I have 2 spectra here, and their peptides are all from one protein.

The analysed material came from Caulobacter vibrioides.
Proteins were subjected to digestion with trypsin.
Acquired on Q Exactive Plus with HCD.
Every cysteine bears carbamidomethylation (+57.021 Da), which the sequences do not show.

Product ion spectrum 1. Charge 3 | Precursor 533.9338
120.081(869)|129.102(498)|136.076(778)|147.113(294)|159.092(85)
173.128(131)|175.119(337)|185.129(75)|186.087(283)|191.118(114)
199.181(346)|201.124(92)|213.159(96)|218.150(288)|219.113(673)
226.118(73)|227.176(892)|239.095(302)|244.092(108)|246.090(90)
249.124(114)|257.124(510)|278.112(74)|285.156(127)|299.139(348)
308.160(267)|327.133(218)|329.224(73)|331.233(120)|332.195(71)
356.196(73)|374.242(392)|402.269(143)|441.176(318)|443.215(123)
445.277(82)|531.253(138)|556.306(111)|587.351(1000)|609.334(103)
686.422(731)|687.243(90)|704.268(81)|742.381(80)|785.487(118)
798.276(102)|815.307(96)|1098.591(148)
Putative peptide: YYNMDQVVGQALAK [very strong, 99%]
Identified fragments: y1 at 147.11 | y2 at 218.15 | y3 at 331.23 | y4 at 402.27 | y6 at 587.35 | y7 at 686.42 | y8 at 785.49 | b2 at 327.13 | b3 at 441.18 | b5 at 687.24 | b6 at 815.31 | y1-H2O at 129.10 | y2-NH3 at 201.12 | b6-NH3 at 798.28 | a2 at 299.14 | int. GQA at 257.12 | int. VGQ at 285.16 | imm. Y at 136.08

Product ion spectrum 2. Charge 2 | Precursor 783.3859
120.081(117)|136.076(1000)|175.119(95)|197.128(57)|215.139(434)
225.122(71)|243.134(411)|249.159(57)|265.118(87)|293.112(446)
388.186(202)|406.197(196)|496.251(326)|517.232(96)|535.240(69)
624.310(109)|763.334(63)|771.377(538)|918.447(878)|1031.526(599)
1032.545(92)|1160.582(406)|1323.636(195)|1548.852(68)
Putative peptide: ELYELFFQGYTR [very strong, 99%]
Identified fragments: y1 at 175.12 | y4 at 496.25 | y5 at 624.31 | y6 at 771.38 | y7 at 918.45 | y8 at 1031.53 | y9 at 1160.58 | y10 at 1323.64 | b2 at 243.13 | b3 at 406.20 | b4 at 535.24 | b2-H2O at 225.12 | b3-H2O at 388.19 | b4-H2O at 517.23 | a2 at 215.14 | int. YT at 265.12 | int. YE at 293.11 | imm. F at 120.08 | imm. Y at 136.08

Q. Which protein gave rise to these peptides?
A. UDP-galactopyranose mutase (CCNA_00465, A0A0H3C4Q9).

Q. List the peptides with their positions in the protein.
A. ELYELFFQGYTR (149-160), YYNMDQVVGQALAK (350-363).

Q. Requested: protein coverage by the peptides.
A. 7% of the protein: 26 of 370 residues.